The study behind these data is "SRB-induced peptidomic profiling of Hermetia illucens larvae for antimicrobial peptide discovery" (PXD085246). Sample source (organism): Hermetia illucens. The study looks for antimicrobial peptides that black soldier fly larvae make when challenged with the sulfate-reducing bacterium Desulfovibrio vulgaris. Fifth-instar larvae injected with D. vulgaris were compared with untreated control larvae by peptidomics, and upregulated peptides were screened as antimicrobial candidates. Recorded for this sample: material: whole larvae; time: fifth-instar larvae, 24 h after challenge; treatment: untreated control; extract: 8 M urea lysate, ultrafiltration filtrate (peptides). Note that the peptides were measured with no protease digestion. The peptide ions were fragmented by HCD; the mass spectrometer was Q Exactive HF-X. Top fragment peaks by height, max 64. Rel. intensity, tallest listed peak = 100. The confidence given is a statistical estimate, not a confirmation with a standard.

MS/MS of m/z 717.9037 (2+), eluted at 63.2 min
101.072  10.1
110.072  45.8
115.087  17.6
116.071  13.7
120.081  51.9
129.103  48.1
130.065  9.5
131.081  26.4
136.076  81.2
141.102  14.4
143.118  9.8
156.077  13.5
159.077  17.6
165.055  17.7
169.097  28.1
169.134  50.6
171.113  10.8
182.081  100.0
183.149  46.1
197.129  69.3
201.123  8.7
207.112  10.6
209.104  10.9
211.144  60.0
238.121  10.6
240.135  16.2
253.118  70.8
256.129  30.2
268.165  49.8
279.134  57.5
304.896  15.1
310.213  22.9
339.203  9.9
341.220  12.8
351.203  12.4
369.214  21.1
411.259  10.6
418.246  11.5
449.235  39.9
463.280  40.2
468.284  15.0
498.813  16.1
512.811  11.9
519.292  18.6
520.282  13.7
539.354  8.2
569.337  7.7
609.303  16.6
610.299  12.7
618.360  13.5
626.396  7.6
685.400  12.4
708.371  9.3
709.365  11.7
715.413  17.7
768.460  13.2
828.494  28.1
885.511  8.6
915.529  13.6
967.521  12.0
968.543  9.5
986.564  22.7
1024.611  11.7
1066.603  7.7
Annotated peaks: 120.081 = F immonium, 131.081 = a2+, 136.076 = Y immonium, 159.077 = b2+, 182.081 = y1+, 238.121 = b3-H2O+, 253.118 = y2+, 256.129 = b3+, 268.165 = internal-APV, 310.213 = internal-PLV, 339.203 = internal-APVA, 341.220 = a4+, 351.203 = b4-H2O+, 369.214 = b4+, 411.259 = internal-PLVT, 418.246 = internal-KAFA, 449.235 = y4+, 468.284 = b5+, 520.282 = y5+, 539.354 = internal-PLVTK, 569.337 = b6+, 618.360 = b13-H2O++, 768.460 = b8+, 915.529 = b9+, 967.521 = y9+, 968.543 = b10-H2O+, 986.564 = b10+, 1066.603 = y10+
Proposed peptide: SAPLVTKAFAPVAY
How sure: 0.99
Mods: none
Theoretical neutral mass: 1433.7919 Da
Error: +0.7 ppm
Bond coverage: 10 of 13
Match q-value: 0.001
Source protein: Cuticle protein (HERILL_LOCUS7061, A0A7R8YVU3)
Species: Hermetia illucens
Precursor neutral mass: 1433.793 Da
Stretches of unproven order: S1-A2, K7-A8, P11-V12